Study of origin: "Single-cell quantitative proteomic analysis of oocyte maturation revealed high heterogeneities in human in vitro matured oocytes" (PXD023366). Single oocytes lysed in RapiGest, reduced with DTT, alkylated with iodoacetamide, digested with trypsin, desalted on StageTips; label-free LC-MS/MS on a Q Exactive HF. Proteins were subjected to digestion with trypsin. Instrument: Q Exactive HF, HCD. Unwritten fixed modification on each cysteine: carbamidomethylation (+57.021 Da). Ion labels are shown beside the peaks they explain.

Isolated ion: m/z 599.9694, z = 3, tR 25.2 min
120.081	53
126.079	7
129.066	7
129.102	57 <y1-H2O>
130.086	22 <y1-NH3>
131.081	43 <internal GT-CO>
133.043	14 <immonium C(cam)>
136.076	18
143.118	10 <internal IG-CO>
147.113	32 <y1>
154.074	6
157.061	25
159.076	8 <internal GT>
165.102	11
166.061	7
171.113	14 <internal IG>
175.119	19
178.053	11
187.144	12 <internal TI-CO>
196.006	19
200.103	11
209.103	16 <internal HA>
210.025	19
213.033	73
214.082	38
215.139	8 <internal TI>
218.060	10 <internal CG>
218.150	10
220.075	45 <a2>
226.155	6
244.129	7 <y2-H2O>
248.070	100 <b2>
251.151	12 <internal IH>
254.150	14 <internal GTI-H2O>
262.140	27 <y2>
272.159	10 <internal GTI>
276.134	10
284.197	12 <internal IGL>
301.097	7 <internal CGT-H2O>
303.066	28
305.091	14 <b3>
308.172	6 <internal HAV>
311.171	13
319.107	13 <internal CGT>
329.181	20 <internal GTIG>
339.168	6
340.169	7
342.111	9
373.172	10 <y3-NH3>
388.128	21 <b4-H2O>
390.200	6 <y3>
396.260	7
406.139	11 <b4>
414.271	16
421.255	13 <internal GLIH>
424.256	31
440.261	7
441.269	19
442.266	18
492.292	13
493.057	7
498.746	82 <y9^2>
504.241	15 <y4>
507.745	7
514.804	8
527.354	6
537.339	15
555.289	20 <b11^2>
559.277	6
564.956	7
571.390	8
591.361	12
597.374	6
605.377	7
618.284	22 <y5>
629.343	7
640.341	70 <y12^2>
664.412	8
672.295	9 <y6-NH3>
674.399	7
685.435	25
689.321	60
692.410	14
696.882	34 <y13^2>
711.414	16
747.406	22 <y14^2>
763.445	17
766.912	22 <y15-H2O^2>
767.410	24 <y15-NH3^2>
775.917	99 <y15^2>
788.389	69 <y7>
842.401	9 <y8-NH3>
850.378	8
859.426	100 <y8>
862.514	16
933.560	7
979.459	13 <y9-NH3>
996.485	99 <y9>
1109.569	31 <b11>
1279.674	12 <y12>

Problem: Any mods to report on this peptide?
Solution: No.

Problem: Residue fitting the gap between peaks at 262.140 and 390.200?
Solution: They sit 128.060 apart, and that matches glutamine (Q) (residue mass 128.059).

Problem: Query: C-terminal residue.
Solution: K (lysine).

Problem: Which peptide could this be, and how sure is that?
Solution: SCGTIGLIHAVANNQDK (0.99)

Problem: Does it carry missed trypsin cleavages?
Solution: No missed cleavages.

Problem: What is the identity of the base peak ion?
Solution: The ion b2 gives the peak at m/z 248.070; it corresponds to the first 2 residues (SC), charge 1+.

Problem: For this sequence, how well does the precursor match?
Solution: The expected m/z is 599.9686, making the error +1.4 ppm.